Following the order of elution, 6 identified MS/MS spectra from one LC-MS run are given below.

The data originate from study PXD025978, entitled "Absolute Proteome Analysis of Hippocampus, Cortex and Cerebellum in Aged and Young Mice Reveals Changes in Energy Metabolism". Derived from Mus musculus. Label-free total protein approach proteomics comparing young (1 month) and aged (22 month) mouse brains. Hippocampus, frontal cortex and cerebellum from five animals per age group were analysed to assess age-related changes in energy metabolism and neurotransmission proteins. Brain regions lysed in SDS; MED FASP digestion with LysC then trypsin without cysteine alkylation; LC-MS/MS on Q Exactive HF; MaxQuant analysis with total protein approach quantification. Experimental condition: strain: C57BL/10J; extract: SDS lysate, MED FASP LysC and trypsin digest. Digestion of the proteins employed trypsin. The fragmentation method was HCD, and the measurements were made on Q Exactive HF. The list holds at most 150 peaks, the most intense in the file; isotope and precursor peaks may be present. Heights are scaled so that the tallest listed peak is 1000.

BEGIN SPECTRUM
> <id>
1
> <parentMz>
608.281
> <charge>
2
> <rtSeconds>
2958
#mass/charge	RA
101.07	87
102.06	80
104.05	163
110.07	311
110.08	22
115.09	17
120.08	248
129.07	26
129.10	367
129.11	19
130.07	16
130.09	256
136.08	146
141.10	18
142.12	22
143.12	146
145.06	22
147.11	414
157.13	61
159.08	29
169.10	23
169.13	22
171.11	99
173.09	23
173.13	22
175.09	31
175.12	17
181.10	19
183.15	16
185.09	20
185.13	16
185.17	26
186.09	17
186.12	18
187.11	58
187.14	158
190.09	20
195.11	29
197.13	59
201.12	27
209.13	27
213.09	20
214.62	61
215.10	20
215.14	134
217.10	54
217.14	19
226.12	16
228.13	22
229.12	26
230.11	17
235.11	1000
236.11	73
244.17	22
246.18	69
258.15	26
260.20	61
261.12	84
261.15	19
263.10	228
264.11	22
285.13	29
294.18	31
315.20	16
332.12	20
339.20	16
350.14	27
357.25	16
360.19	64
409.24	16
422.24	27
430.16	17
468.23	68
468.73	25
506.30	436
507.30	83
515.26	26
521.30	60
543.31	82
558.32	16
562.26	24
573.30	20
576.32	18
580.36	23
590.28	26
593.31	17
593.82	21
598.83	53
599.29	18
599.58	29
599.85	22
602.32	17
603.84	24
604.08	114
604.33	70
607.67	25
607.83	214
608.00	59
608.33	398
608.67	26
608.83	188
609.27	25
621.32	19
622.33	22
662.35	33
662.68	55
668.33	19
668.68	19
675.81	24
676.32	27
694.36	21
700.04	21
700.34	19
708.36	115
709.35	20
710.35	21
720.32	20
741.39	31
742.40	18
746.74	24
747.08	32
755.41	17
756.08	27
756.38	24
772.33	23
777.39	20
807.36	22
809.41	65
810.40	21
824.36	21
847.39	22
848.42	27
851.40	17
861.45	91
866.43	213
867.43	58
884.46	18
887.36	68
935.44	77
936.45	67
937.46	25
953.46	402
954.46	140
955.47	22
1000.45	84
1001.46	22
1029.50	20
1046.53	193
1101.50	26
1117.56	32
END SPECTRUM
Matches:
1. DFSGTSDPYVK - 99%
Labelled peaks:
120.08  Imm-F
129.10  y1-H2O
130.09  y1-NH3
136.08  Imm-Y
145.06  int. SG
147.11  y1
159.08  int. GT
185.09  int. DP-CO
213.09  int. DP
235.11  a2
236.11  a2 isotope
246.18  y2
261.12  int. PY
263.10  b2
264.11  b2 isotope
332.12  b3-H2O
350.14  b3
360.19  int. PYV
409.24  y3
468.23  y9-H2O^2+
468.73  y9-H2O^2+ isotope
506.30  y4
507.30  y4 isotope
621.32  y5
708.36  y6
809.41  y7
848.42  y8-H2O
866.43  y8
867.43  y8 isotope
935.44  y9-H2O
936.45  y9-H2O isotope
937.46  y9-H2O 2nd isotope
953.46  y9
954.46  y9 isotope

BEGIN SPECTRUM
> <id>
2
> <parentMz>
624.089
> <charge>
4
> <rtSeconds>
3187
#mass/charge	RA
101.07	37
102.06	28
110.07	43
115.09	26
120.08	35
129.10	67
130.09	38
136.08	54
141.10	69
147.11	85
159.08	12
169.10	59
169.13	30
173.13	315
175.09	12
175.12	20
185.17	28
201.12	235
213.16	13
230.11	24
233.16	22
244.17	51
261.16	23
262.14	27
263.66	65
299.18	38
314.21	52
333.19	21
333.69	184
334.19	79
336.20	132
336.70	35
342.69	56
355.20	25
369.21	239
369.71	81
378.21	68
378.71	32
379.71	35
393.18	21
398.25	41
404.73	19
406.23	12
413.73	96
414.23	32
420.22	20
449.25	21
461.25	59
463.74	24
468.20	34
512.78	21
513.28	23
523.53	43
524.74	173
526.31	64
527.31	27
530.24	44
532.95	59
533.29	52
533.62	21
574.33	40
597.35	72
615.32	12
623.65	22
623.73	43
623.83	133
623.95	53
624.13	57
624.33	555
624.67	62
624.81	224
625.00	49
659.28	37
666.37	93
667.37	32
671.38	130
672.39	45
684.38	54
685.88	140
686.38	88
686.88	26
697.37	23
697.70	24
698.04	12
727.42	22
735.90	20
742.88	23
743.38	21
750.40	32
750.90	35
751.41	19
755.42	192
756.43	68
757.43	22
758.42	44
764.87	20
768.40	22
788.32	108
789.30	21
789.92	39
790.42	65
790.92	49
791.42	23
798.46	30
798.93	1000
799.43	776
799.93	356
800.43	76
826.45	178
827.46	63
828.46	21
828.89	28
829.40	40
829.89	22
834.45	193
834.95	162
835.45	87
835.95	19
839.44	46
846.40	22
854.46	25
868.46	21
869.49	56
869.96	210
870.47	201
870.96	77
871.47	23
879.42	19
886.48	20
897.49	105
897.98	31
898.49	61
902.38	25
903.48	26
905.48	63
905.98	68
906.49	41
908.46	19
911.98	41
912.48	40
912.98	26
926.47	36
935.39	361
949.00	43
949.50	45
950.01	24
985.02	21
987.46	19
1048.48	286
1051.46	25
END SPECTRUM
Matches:
1. RAGLQASAAAPEARSGLGASPLQSAR - 99%
Labelled peaks:
101.07  Imm-Q
102.06  Imm-E
141.10  int. AP-CO
159.08  int. AS
169.10  int. AP
175.12  y1
230.11  int. ASA
263.66  b5^2+
299.18  b6^2+
333.19  y3
333.69  b7-H2O^2+
334.19  b7-H2O^2+ isotope
336.20  y6^2+
336.70  y6^2+ isotope
342.69  b7^2+
369.21  b8-H2O^2+
369.71  b8-H2O^2+ isotope
378.21  b8^2+
378.71  b8^2+ isotope
379.71  y7^2+
398.25  b4
404.73  b9-H2O^2+
406.23  y8-H2O^2+
413.73  b9^2+
414.23  b9^2+ isotope
449.25  b10^2+
461.25  y4
526.31  b5
532.95  y16^3+
533.29  y16^3+ isotope
533.62  y16^3+ 2nd isotope
574.33  y5
597.35  b6
666.37  b7-H2O
667.37  b7-H2O isotope
671.38  y6
672.39  y6 isotope
684.38  b7
685.88  y14^2+
686.38  y14^2+ isotope
686.88  y14^2+ 2nd isotope
727.42  a8
750.40  y15^2+
750.90  y15^2+ isotope
751.41  y15^2+ 2nd isotope
755.42  b8
756.43  b8 isotope
757.43  b8 2nd isotope
758.42  y7
789.92  y16-H2O^2+
790.42  y16-NH3^2+
790.92  y16-NH3^2+ isotope
791.42  y16-NH3^2+ 2nd isotope
798.46  a9
798.93  y16^2+
799.43  y16^2+ isotope
799.93  y16^2+ 2nd isotope
800.43  y16^2+ 3rd isotope
826.45  b9
827.46  b9 isotope
828.46  b9 2nd isotope
834.45  y17^2+
834.95  y17^2+ isotope
835.45  y17^2+ 2nd isotope
835.95  y17^2+ 3rd isotope
868.46  b19^2+
869.49  a10
869.96  y18^2+
870.47  y18^2+ isotope
870.96  y18^2+ 2nd isotope
871.47  y18^2+ 3rd isotope
886.48  y9
897.49  b10
898.49  b10 isotope
905.48  y19^2+
905.98  y19^2+ isotope
906.49  y19^2+ 2nd isotope
911.98  b20^2+
912.48  b20^2+ isotope
912.98  b20^2+ 2nd isotope
949.00  y20^2+
949.50  y20^2+ isotope
950.01  y20^2+ 2nd isotope
Likely interfering peptide: SIIFEEHMDK, charge 2, m/z 624.80; its peaks: y1 147.11, b2 201.12, y2 262.14, b3 314.21, y4 530.24, y5 659.28, y6 788.32, y7 935.39, b8 987.46, y8 1048.48

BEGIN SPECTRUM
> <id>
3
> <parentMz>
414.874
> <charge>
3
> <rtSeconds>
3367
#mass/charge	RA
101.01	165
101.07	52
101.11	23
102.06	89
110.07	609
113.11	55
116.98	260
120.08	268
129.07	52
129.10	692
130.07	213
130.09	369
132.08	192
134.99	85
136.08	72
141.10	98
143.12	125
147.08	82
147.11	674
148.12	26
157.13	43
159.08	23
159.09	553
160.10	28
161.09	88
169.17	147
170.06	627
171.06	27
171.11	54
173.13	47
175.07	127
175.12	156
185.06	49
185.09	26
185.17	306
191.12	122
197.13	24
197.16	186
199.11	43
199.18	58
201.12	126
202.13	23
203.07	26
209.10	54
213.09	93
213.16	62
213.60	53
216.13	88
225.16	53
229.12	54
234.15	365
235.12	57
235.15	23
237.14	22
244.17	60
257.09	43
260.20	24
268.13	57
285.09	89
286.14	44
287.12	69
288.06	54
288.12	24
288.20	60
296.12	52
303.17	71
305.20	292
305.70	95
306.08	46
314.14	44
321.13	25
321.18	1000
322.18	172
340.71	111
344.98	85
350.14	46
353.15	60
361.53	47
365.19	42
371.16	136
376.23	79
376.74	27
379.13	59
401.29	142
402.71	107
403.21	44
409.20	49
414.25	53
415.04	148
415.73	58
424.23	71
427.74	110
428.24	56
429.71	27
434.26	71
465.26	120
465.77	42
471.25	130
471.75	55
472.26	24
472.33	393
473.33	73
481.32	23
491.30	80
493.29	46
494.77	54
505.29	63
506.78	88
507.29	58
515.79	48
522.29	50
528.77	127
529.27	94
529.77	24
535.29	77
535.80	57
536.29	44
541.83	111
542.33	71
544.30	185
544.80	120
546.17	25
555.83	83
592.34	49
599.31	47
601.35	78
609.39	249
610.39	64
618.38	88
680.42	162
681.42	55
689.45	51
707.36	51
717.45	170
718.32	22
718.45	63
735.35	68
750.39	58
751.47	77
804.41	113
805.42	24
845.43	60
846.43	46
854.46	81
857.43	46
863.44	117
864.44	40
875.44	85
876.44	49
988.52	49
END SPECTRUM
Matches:
1. WDSCAAHAILR - 99%
Labelled peaks:
110.07  Imm-H
159.09  Imm-W
160.10  Imm-W isotope
175.12  y1
288.06  int. DSC-H2O
288.20  y2
305.20  y5^2+
305.70  y5^2+ isotope
306.08  int. DSC
340.71  y6^2+
376.23  y7^2+
376.74  y7^2+ isotope
401.29  y3
409.20  prec-NH3^3+
427.74  y8^2+
428.24  y8^2+ isotope
471.25  y9^2+
471.75  y9^2+ isotope
472.26  y9^2+ 2nd isotope
472.33  y4
473.33  y4 isotope
528.77  y10^2+
529.27  y10^2+ isotope
529.77  y10^2+ 2nd isotope
680.42  y6
681.42  y6 isotope
854.46  y8

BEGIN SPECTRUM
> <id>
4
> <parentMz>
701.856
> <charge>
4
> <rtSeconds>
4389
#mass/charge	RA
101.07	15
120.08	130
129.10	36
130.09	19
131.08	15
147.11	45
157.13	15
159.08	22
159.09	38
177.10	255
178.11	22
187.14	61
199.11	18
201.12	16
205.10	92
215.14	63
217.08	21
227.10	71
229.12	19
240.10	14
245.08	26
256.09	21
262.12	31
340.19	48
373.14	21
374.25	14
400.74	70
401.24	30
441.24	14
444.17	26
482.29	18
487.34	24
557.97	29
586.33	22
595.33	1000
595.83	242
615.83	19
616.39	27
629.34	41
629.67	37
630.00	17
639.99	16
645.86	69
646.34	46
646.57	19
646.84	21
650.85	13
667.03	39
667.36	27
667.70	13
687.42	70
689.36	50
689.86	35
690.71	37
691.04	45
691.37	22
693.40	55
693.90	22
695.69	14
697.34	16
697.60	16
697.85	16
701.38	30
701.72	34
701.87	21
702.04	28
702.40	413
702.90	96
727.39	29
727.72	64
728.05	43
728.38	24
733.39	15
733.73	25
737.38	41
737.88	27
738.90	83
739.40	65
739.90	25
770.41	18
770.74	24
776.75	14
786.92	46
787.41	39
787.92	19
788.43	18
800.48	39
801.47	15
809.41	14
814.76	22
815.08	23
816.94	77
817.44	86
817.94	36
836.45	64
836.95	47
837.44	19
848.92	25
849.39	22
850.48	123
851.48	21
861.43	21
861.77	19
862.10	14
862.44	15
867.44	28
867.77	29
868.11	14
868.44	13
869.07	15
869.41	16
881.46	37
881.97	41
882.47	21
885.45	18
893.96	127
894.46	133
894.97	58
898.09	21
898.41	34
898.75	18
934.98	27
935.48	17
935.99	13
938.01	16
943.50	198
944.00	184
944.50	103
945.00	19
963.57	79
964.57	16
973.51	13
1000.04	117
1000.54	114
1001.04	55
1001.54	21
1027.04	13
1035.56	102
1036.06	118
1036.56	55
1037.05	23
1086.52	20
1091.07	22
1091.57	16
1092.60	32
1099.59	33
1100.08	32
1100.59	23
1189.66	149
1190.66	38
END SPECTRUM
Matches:
1. GFGTDEQAIVDVVSNRSNDQRQQIK - 99%
Labelled peaks:
101.07  Imm-Q
120.08  Imm-F
129.10  y1-H2O
130.09  y1-NH3
147.11  y1
177.10  a2
178.11  a2 isotope
205.10  b2
262.12  b3
373.14  int. DEQ
400.74  y6^2+
401.24  y6^2+ isotope
444.17  int. DEQA
557.97  y14^3+
629.34  y16^3+
629.67  y16^3+ isotope
630.00  y16^3+ 2nd isotope
667.03  y17^3+
667.36  y17^3+ isotope
667.70  y17^3+ 2nd isotope
690.71  y18^3+
691.04  y18^3+ isotope
691.37  y18^3+ 2nd isotope
697.60  prec-NH3^4+
697.85  prec-NH3^4+ isotope
733.39  y19^3+
733.73  y19^3+ isotope
737.38  y12^2+
786.92  y13^2+
787.41  y13^2+ isotope
787.92  y13^2+ 2nd isotope
788.43  y13^2+ 3rd isotope
800.48  y6
801.47  y6 isotope
814.76  y21^3+
836.45  y14^2+
836.95  y14^2+ isotope
837.44  y14^2+ 2nd isotope
867.44  y23^3+
867.77  y23^3+ isotope
868.11  y23^3+ 2nd isotope
868.44  y23^3+ 3rd isotope
885.45  y15-NH3^2+
893.96  y15^2+
894.46  y15^2+ isotope
894.97  y15^2+ 2nd isotope
934.98  y16-NH3^2+
935.48  y16-NH3^2+ isotope
935.99  y16-NH3^2+ 2nd isotope
943.50  y16^2+
944.00  y16^2+ isotope
944.50  y16^2+ 2nd isotope
945.00  y16^2+ 3rd isotope
1000.04  y17^2+
1000.54  y17^2+ isotope
1001.04  y17^2+ 2nd isotope
1001.54  y17^2+ 3rd isotope
1027.04  y18-NH3^2+
1035.56  y18^2+
1036.06  y18^2+ isotope
1036.56  y18^2+ 2nd isotope
1091.07  y19-NH3^2+
1091.57  y19-NH3^2+ isotope
1099.59  y19^2+

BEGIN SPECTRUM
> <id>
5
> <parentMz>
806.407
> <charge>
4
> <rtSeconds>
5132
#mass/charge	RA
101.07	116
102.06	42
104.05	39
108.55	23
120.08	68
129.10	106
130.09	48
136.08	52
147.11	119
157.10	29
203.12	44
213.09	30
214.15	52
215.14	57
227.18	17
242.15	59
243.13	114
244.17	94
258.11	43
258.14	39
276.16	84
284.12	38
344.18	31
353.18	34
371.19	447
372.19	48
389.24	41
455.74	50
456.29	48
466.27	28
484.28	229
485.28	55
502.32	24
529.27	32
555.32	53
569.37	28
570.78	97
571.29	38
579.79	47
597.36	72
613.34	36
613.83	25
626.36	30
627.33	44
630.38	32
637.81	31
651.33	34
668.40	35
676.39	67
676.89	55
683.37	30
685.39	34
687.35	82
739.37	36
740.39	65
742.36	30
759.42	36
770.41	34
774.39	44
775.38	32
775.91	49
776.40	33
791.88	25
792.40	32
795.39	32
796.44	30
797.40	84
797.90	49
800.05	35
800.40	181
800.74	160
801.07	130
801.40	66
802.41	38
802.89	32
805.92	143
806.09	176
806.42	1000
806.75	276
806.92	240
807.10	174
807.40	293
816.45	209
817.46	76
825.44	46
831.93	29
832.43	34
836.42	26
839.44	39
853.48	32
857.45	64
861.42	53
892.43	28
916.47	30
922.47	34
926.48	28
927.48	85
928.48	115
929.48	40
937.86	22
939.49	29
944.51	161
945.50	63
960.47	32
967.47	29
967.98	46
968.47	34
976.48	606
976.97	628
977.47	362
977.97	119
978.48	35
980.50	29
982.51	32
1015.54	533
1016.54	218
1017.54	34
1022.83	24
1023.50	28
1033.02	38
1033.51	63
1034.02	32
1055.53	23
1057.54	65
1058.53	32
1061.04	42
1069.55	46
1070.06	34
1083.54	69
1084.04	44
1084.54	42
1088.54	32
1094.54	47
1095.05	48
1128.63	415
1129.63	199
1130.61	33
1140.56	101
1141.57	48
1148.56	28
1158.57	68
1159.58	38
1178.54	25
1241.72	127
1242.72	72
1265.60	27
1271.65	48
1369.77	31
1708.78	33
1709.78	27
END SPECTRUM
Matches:
1. DIRGLASGSAETLPANFRVTSSMSSPSMQPK - 90%
Labelled peaks:
101.07  Imm-Q
102.06  Imm-E
104.05  Imm-M
120.08  Imm-F
129.10  y1-H2O
130.09  y1-NH3
147.11  y1
242.15  int. GLA
244.17  y2
344.18  y6^2+
455.74  b10-H2O^2+
529.27  b11^2+
555.32  b5
570.78  b12-H2O^2+
571.29  b12-H2O^2+ isotope
579.79  b12^2+
626.36  b6
627.33  b13-H2O^2+
651.33  y18^3+
687.35  y6
770.41  b8
774.39  y7
839.44  b9-H2O
857.45  b9
861.42  y8
892.43  y16^2+
928.48  b10
929.48  b10 isotope
967.47  y18-H2O^2+
967.98  y18-NH3^2+
968.47  y18-NH3^2+ isotope
976.48  y18^2+
976.97  y18^2+ isotope
977.47  y18^2+ 2nd isotope
977.97  y18^2+ 3rd isotope
1033.02  y19^2+
1033.51  y19^2+ isotope
1034.02  y19^2+ 2nd isotope
1057.54  b11
1058.53  b11 isotope
1083.54  y20^2+
1084.04  y20^2+ isotope
1084.54  y20^2+ 2nd isotope
1140.56  b12-H2O
1141.57  b12-H2O isotope
1158.57  b12
1159.58  b12 isotope
1271.65  b13
Likely interfering peptide: IEQIIAQGEQLIEK, charge 2, m/z 806.46; its peaks: b2 243.13, y2 276.16, b3 371.19, y3 389.24, b4 484.28, y4 502.32, b5 597.36, y5 630.38, b6 668.40, y7 816.45, b8 853.48, y8 944.51, y9 1015.54, y10 1128.63, y11 1241.72, y12 1369.77

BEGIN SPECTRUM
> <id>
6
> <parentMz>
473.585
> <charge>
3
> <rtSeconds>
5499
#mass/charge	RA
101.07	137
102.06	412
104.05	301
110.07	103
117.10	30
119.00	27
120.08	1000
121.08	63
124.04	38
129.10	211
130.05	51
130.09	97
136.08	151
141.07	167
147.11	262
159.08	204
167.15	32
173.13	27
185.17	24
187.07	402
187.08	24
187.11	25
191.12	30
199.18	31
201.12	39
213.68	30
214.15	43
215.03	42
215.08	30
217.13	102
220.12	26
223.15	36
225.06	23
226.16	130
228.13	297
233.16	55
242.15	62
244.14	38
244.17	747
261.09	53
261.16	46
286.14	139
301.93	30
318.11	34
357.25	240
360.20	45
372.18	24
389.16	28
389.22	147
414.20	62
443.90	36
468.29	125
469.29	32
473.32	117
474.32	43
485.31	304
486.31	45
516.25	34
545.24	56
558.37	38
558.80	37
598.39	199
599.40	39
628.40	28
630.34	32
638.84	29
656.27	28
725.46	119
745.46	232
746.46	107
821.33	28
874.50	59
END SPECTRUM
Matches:
1. GEVQMEFIQLPK - 99%
Labelled peaks:
101.07  Imm-Q
102.06  Imm-E
104.05  Imm-M
120.08  Imm-F
121.08  Imm-F isotope
129.10  y1-H2O
130.09  y1-NH3
147.11  y1
159.08  a2
187.07  b2
214.15  int. IQ-CO
226.16  y2-H2O
228.13  int. VQ
233.16  int. FI-CO
242.15  int. IQ
244.17  y2
261.09  int. ME
261.16  int. FI
286.14  b3
357.25  y3
389.22  int. FIQ
414.20  b4
468.29  y4-NH3
485.31  y4
486.31  y4 isotope
545.24  b5
558.80  y9-NH3^2+
598.39  y5
656.27  b6-H2O
745.46  y6
746.46  y6 isotope
874.50  y7